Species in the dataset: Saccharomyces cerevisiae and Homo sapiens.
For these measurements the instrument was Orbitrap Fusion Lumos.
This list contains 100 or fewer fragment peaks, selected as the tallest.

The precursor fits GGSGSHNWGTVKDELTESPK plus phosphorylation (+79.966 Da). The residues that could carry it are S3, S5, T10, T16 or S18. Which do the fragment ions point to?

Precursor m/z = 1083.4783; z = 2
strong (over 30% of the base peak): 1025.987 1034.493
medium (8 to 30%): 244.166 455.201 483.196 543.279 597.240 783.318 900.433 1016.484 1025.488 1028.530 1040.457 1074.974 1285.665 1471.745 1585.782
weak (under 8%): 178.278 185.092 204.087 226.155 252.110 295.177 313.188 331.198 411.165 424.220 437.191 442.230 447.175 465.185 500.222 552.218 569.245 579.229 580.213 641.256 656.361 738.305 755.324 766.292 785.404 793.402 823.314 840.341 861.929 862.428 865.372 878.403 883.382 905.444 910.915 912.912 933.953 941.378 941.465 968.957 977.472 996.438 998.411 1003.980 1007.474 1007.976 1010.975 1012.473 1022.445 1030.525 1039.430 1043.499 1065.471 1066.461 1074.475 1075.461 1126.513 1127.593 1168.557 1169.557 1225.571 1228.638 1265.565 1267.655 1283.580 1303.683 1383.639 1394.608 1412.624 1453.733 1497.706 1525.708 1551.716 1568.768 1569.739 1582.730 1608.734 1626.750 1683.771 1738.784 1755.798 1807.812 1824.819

GGSGSHNWGTVKDELTES[+79.9663]PK, with S18 as the site. Compatible with y3 at 411.165, b16 at 1626.750 and b17 at 1755.798: S18. Not compatible: T16. Checked against b11 at 1040.457, b13 at 1283.580 and b15 at 1525.708: S18 fits, no fit for T10. b6 at 483.196, b7 at 597.240 and b8 at 783.318 can be explained by S18 but not by S5.

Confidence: 99%
Assigned peaks:
* 244.166 = y2
* 411.165 = y3
* 641.256 = y5
* 883.382 = y7
* 998.411 = y8
* 1126.513 = y9
* 1225.571 = y10
* 1383.639 = y12
* 1683.771 = y14
* 910.915 = y15 2+
* 483.196 = b6
* 597.240 = b7
* 783.318 = b8
* 840.341 = b9
* 1040.457 = b11
* 1168.557 = b12
* 1283.580 = b13
* 1412.624 = b14
* 1525.708 = b15
* 1626.750 = b16
* 1755.798 = b17
* 878.403 = b17 2+
* 226.155 = y2-H2O
* 313.188 = y3-H3PO4
* 442.230 = y4-H3PO4
* 543.279 = y5-H3PO4
* 656.361 = y6-H3PO4
* 785.404 = y7-H3PO4
* 865.372 = y7-H2O
* 900.433 = y8-H3PO4
* 1028.530 = y9-H3PO4
* 1127.593 = y10-H3PO4
* 1228.638 = y11-H3PO4
* 1285.665 = y12-H3PO4
* 1471.745 = y13-H3PO4
* 1551.716 = y13-H2O
* 1585.782 = y14-H3PO4
* 793.402 = y14-H3PO4 2+
* 861.929 = y15-H3PO4 2+
* 905.444 = y16-H3PO4 2+
* 933.953 = y17-H3PO4 2+
* 977.472 = y18-H3PO4 2+
* 465.185 = b6-H2O
* 579.229 = b7-H2O
* 580.213 = b7-NH3
* 766.292 = b8-NH3
* 823.314 = b9-NH3
* 1022.445 = b11-H2O
* 1265.565 = b13-H2O
* 1394.608 = b14-H2O
* 1608.734 = b16-H2O
* 1738.784 = b17-NH3
* 1824.819 = b18-H3PO4
* 912.912 = b18-H3PO4 2+
* 455.201 = a6
* 569.245 = a7
* 755.324 = a8
* 1012.473 = a11
* 1497.706 = a15
* 1034.493 = p-H3PO4 2+
* 1074.475 = p-H2O 2+
* 1074.974 = p-NH3 2+
* 252.110 = internal-HN
* 862.428 = y15-H3PO4 2+ isotope
* 1075.461 = p-NH3 2+ isotope
* 1169.557 = b12 isotope